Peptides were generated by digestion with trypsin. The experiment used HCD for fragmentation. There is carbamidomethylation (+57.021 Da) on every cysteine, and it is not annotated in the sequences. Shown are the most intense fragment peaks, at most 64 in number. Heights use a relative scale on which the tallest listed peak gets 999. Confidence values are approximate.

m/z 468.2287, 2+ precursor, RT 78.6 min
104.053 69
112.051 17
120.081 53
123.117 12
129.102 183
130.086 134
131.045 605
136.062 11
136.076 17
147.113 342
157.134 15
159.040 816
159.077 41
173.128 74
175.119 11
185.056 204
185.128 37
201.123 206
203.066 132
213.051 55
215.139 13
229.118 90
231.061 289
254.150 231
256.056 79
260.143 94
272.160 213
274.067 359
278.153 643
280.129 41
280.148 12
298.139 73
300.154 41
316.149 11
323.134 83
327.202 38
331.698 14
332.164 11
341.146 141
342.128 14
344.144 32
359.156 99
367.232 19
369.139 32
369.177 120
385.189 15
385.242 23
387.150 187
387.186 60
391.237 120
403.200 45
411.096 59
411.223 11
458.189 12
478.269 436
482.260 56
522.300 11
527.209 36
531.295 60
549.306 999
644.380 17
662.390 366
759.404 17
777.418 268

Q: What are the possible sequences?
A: {"[Carbamyl]-DDLASIMK": 0.99}

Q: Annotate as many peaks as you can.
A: y1 +K (147.113), y2 +M (278.153), y3 +I (391.237), y4 +S (478.269), y5 +A (549.306), y6 +L (662.390), y6^2 (331.698), y7 +D (777.418), b1 +[Carbamyl]-D (159.040), b2 +D (274.067), b3 +L (387.150), b4 +A (458.189), y1-H2O (129.102), y1-NH3 (130.086), y2-H2O (260.143), y5-H2O (531.295), y6-H2O (644.380), y7-H2O (759.404), b2-H2O (256.056), b3-H2O (369.139), b5-H2O (527.209), a1 (131.045), a3 (359.156), LA-CO internal (157.134), AS internal (159.077), SI-CO internal (173.128), LA internal (185.128), SI internal (201.123), DL internal (229.118), LAS-H2O internal (254.150), LAS internal (272.160), DLA internal (300.154), SIM internal (332.164), LASI internal (385.242), DLAS internal (387.186), ASIM internal (403.200), imm. M (104.053)

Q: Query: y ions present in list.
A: y1, y2, y3, y4, y5, y6 and y7.

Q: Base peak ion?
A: m/z 549.306 represents y5, namely the last 5 residues (ASIMK), charge 1+.

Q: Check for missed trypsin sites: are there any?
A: Count: 0.

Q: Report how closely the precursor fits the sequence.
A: theoretical_mz=468.2288; error=-0.1 ppm.